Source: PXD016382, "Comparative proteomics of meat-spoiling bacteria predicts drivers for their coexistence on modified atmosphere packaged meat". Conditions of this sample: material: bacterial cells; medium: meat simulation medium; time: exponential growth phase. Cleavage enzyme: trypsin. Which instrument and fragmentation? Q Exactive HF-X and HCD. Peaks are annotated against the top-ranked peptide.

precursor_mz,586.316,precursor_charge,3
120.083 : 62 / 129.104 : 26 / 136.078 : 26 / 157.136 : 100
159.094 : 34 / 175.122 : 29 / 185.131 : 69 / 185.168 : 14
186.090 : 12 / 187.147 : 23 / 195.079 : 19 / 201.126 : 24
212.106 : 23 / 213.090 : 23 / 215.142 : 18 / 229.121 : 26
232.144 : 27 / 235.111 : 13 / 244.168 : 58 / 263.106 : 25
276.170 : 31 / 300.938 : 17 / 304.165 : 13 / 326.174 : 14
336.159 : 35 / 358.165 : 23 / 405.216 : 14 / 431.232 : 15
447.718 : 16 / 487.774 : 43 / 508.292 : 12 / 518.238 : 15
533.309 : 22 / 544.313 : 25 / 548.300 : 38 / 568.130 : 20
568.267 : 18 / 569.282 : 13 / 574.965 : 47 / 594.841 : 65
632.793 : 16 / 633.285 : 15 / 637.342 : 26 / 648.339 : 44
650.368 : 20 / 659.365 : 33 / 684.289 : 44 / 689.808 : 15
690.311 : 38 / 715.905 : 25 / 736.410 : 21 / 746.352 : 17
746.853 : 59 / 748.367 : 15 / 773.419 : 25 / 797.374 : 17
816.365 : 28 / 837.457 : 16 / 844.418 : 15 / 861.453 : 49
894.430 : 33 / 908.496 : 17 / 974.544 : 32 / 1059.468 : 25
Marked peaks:
175.122 y1 +R
276.170 y2 +T
405.216 y3 +E
533.309 y4 +K
648.339 y5 +D
861.453 y7 +NV
431.232 y7++
974.544 y8 +L
487.774 y8++
544.313 y9++ +I
594.841 y10++ +T
659.365 y11++ +E
715.905 y12++ +L
773.419 y13++ +D
548.300 y14+++ +P
212.106 b2 +NP
844.418 y7-NH3
195.079 b2-NH3
326.174 int PDL
358.165 int DLE
Top hit: NPDLETILNVDKETR (confidence 99%)
Modifications: none
Chemical formula: C74H125N21O28
Intensity explained: 33%
Backbone bonds with an ion: 13 of 14